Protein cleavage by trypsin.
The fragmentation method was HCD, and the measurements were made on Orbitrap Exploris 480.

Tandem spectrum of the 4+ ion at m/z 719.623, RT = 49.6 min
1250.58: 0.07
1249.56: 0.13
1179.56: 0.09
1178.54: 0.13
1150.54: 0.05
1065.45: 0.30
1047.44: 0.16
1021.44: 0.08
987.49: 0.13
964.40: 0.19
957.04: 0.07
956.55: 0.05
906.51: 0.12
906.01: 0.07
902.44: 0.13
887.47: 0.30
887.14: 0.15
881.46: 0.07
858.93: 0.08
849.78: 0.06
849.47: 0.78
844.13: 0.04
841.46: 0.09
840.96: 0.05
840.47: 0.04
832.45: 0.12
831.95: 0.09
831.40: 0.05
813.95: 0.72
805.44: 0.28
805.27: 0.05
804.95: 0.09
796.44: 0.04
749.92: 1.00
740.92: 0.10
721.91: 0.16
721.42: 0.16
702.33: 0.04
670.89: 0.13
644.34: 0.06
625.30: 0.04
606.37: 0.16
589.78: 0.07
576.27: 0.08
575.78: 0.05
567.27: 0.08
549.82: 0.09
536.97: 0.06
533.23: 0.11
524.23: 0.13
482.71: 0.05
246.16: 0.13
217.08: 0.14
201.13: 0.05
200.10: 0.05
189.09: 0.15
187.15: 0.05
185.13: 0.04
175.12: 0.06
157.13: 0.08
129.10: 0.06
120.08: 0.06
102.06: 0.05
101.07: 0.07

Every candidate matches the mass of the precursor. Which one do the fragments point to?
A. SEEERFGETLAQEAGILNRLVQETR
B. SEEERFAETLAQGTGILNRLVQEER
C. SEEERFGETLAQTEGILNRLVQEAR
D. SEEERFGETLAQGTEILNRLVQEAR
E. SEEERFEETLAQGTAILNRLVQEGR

D fits best.

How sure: 99%
Fragment annotation: 101.07 imm. Q; 102.06 imm. E; 120.08 imm. F; 157.13 internal LA-CO; 175.12 y1; 185.13 internal LA; 189.09 a2; 200.10 internal AQ; 217.08 b2; 246.16 y2; 482.71 b8^2; 524.23 b9-H2O^2; 533.23 b9^2; 549.82 y9^2; 589.78 b10^2; 606.37 y10^2; 625.30 b11^2; 670.89 y11^2; 721.42 y12^2; 740.92 y13-H2O^2; 749.92 y13^2; 804.95 y14-H2O^2; 805.44 y14-NH3^2; 813.95 y14^2; 840.47 y15-H2O^2; 840.96 y15-NH3^2; 841.46 y15-NH3^2 isotope; 844.13 y22^3; 849.47 y15^2; 887.14 y23^3; 887.47 y23^3 isotope; 906.01 y16^2; 906.51 y16^2 isotope; 956.55 y17^2; 957.04 y17^2 isotope; 964.40 b8; 1047.44 b9-H2O; 1065.45 b9; 1150.54 a10; 1178.54 b10; 1249.56 b11